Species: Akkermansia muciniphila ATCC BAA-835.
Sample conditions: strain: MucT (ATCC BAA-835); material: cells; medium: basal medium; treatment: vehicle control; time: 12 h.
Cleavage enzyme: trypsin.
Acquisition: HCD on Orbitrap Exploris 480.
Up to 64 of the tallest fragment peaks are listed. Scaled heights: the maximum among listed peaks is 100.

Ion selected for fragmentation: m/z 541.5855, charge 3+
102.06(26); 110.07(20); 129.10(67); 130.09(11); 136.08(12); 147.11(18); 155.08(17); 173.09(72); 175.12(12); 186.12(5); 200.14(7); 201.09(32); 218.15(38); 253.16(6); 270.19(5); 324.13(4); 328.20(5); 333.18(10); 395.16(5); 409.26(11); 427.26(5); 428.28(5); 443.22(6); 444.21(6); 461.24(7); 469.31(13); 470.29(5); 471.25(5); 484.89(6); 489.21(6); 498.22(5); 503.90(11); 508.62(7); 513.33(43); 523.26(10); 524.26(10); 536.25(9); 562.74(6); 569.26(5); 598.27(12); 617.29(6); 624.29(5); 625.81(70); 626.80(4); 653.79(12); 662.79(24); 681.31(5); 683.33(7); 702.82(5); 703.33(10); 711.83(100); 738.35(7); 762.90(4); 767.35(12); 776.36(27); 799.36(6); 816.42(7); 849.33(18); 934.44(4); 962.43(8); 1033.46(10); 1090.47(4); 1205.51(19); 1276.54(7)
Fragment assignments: y1 147.11, y2 218.15, y3 333.18, y4 461.24, y7 738.35, y10++ 569.26, y11++ 625.81, y12++ 683.33, y13++ 711.83, y14++ 776.36, b2 201.09, y1-H2O 129.10, y1-NH3 130.09, y2-H2O 200.14, y4-H2O 443.22, y4-NH3 444.21, y11-NH3++ 617.29, y13-H2O++ 702.82, y13-NH3++ 703.33, y14-H2O++ 767.35, a2 173.09, imm(E) 102.06, imm(Y) 136.08
Peptide: AEGDLRENGGYQDAK - 0.99
Theoretical neutral mass: 1621.7332 Da
Precursor mass error: +0.9 ppm
Matched intensity: 59%
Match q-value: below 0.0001
Protein's organism: Akkermansia muciniphila
Observed mass: 1621.735 Da